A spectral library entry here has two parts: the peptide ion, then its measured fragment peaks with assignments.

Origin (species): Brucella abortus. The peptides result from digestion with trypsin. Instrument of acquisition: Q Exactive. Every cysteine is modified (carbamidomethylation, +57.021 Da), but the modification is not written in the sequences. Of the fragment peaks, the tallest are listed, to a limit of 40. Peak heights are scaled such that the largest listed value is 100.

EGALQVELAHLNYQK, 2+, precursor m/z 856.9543
1. 129.102[17] <y1-H2O>
2. 136.076[16] <immonium Y>
3. 242.150[16] <internal LQ>
4. 258.110[100] <b3>
5. 325.189[46]
6. 353.179[16] <b4-H2O>
7. 410.853[16]
8. 481.244[15] <b5-H2O>
9. 499.253[18] <b5>
10. 552.280[29] <y4>
11. 802.422[65] <y6>
12. 873.453[64] <y7>
13. 986.546[63] <y8>
14. 1115.593[97] <y9>
15. 1116.579[28]
16. 1193.903[17]
17. 1214.641[88] <y10>
18. 1325.708[16] <y11-NH3>
19. 1342.680[18]
P(correct): 0.99

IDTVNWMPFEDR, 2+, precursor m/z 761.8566
1. 136.076[12]
2. 147.101[3]
3. 159.093[14] <immonium W>
4. 173.129[11]
5. 175.119[23] <y1>
6. 183.114[7]
7. 201.124[13] <a2>
8. 210.888[8]
9. 217.082[4] <internal DT>
10. 229.119[27] <b2>
11. 290.146[16] <y2>
12. 298.140[4]
13. 299.062[3]
14. 301.107[11]
15. 312.156[29] <b3-H2O>
16. 315.167[3] <internal TVN>
17. 330.167[25] <b3>
18. 383.227[8]
19. 411.226[7] <b4-H2O>
20. 430.197[4] <internal DTVN>
21. 432.169[3] <internal NWM>
22. 480.244[3]
23. 526.259[4]
24. 543.282[3] <b5>
25. 563.284[12]
26. 566.260[3] <y4>
27. 646.284[8] <y5-NH3>
28. 663.311[100] <y5>
29. 684.333[3]
30. 729.354[3] <b6>
31. 794.351[69] <y6>
32. 947.467[2]
33. 980.432[51] <y7>
34. 1077.444[9] <y8-NH3>
35. 1094.476[91] <y8>
36. 1193.550[13] <y9>
37. 1194.539[7]
38. 1294.583[8] <y10>
39. 1409.623[4] <y11>
40. 1410.609[3]
P(correct): 0.99

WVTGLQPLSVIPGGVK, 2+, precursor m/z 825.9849
1. 130.066[3]
2. 147.114[6] <y1>
3. 159.090[18] <immonium W>
4. 211.083[9]
5. 216.099[3]
6. 241.135[11]
7. 242.152[5] <internal LQ>
8. 258.161[36] <a2>
9. 272.161[12] <internal TGL>
10. 283.175[5]
11. 286.156[14] <b2>
12. 311.171[8] <internal PGGV>
13. 379.234[6]
14. 387.204[7] <b3>
15. 397.246[10] <internal PLSV>
16. 400.218[11] <internal TGLQ>
17. 457.278[95] <y5>
18. 490.268[6]
19. 510.329[7] <internal PLSVI>
20. 529.314[8] <a5>
21. 538.828[5] <y11-H2O++>
22. 557.311[8] <b5>
23. 570.361[16] <y6>
24. 586.298[6]
25. 669.433[6] <y7>
26. 685.362[6] <b6>
27. 756.464[13] <y8>
28. 869.543[5] <y9>
29. 966.594[100] <y10>
30. 1046.509[6]
31. 1050.549[7]
32. 1076.648[3] <y11-H2O>
33. 1077.631[18] <y11-NH3>
34. 1094.661[12] <y11>
35. 1157.511[6]
36. 1218.621[6]
37. 1264.772[9] <y13>
38. 1305.714[3]
39. 1365.812[16] <y14>
40. 1366.796[8]
P(correct): 0.99

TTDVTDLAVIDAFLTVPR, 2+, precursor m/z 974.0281
1. 185.093[7] <b2-H2O>
2. 203.103[6] <b2>
3. 215.103[6] <internal DV>
4. 255.146[8] <y2-NH3>
5. 272.172[49] <y2>
6. 300.119[28] <b3-H2O>
7. 316.150[7] <internal TDV>
8. 318.130[49] <b3>
9. 371.239[11] <y3>
10. 389.202[6] <a4>
11. 399.188[8] <b4-H2O>
12. 417.196[11] <b4>
13. 472.287[8] <y4>
14. 585.374[7] <y5>
15. 633.274[6] <b6>
16. 728.344[8] <b7-H2O>
17. 741.600[7]
18. 803.479[54] <y7>
19. 817.387[9] <b8>
20. 918.508[45] <y8>
21. 1031.593[88] <y9>
22. 1033.579[8]
23. 1130.658[96] <y10>
24. 1201.697[100] <y11>
25. 1314.768[21] <y12>
26. 1429.786[27] <y13>
27. 1530.855[43] <y14>
28. 1745.924[7]
P(correct): 0.99

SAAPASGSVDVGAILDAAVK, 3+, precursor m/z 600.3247
1. 129.103[8] <y1-H2O>
2. 131.082[35] <a2>
3. 141.103[7] <internal AP-CO>
4. 147.113[11] <y1>
5. 159.079[73] <b2>
6. 169.098[12] <internal AP>
7. 185.093[9]
8. 211.212[29]
9. 230.114[31] <b3>
10. 256.129[9] <internal PAS>
11. 258.109[9] <internal DAA>
12. 300.155[9] <internal LDA>
13. 313.151[9] <internal PASG>
14. 357.178[7] <internal DAAV>
15. 371.193[12] <internal VDVG>
16. 382.174[7]
17. 388.255[33] <y4>
18. 470.260[9]
19. 503.286[51] <y5>
20. 536.768[9]
21. 596.265[10]
22. 614.280[64]
23. 616.368[88] <y6>
24. 685.321[12]
25. 729.456[48] <y7>
26. 800.489[23] <y8>
27. 841.402[12]
28. 843.389[13] <b10>
29. 857.509[100] <y9>
30. 956.576[13] <y10>
31. 1071.601[9] <y11>
P(correct): 0.99